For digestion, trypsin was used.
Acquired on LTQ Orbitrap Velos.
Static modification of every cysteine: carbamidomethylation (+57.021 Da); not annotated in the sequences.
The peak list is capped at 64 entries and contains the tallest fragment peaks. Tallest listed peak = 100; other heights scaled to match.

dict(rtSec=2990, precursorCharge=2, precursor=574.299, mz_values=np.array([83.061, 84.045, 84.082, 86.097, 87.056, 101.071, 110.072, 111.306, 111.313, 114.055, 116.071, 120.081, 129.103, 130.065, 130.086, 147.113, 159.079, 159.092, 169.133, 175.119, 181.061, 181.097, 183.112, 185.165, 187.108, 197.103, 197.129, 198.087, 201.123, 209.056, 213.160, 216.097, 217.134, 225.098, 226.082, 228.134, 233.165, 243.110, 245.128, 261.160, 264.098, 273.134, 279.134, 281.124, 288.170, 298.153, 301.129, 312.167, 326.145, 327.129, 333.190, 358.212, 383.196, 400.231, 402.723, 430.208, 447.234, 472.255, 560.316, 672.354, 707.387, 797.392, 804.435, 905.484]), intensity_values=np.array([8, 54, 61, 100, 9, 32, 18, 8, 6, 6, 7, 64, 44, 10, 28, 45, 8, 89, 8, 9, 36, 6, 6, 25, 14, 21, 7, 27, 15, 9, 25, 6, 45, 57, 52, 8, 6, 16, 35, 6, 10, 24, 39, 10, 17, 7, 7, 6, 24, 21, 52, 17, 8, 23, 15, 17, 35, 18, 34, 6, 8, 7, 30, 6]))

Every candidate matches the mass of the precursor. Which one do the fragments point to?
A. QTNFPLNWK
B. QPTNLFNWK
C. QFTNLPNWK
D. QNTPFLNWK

It's D: QNTPFLNWK. b and y ions matched to peaks: 6 for A, 4 for B, 3 for C and 9 for D.

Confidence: 99%
Peak annotations: 86.10 [L/I immonium]; 159.09 [W immonium]; 120.08 [F immonium]; 84.08 [K-17 immonium]; 225.10 [b2-18]; 84.05 [Q-17 immonium]; 226.08 [b2-17]; 333.19 [y2]; 217.13 [int. PF-28]; 147.11 [y1]; 129.10 [y1-18]; 447.23 [y3]; 245.13 [int. PF]; 560.32 [y4]; 101.07 [a1]; 804.44 [y6]; 130.09 [y1-17]; 198.09 [int. NT-18]; 326.15 [b3-18]; 273.13 [int. NW-28]; 327.13 [b3-17]; 472.26 [int. PFLN]; 358.21 [int. PFL]; 430.21 [y3-17]; 243.11 [b2]; 402.72 [y6^2+]; 87.06 [N immonium]; 707.39 [y5]; 228.13 [int. LN]; 301.13 [int. NW]; 797.39 [b7-18]; 905.48 [y7]; 233.17 [int. FL-28]; 261.16 [int. FL]; 216.10 [int. NT]